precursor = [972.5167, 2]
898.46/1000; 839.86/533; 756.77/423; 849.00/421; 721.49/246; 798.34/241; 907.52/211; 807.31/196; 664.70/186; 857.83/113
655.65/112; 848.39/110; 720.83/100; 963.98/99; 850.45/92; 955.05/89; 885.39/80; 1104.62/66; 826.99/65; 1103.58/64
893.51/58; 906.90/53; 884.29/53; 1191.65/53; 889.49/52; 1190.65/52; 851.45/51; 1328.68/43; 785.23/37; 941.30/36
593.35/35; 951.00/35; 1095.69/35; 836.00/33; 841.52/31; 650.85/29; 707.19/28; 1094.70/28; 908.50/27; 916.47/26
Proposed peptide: [TMT6plex]-YAEAGEGPVSHLATTVL (very strong, 99%)
Monoisotopic mass: 1943.0203 Da | Precursor mass error: -0.7 ppm | Protein: Microsomal triglyceride transfer protein large subunit (Mttp, D4A1W8) | Observed mass: 1943.019 Da | Cleavage: one end was not made by the enzyme | Order not shown by the fragments: Y1-E3, A4-G5, P8-V9, H11-A13, T14-L17
Labelled peaks:
b13++: 756.77
b5: 721.49
b7: 907.52
b6: 850.45
b9: 1103.58
b7-H2O: 889.49
b10: 1190.65
b6 13C: 851.45
b3: 593.35
y8: 841.52
y11: 1094.70
b7 13C: 908.50

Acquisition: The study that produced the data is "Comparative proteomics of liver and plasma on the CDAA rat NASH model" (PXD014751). The sample was obtained from Rattus norvegicus. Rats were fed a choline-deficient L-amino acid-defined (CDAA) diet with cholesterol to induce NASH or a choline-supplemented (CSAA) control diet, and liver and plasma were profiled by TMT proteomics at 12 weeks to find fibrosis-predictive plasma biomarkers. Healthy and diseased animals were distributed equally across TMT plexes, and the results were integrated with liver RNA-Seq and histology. Proteins were cut into peptides with trypsin. Note that the data were acquired on Orbitrap Fusion Lumos with CID fragmentation. Expect fragment mass errors of up to 0.5 m/z.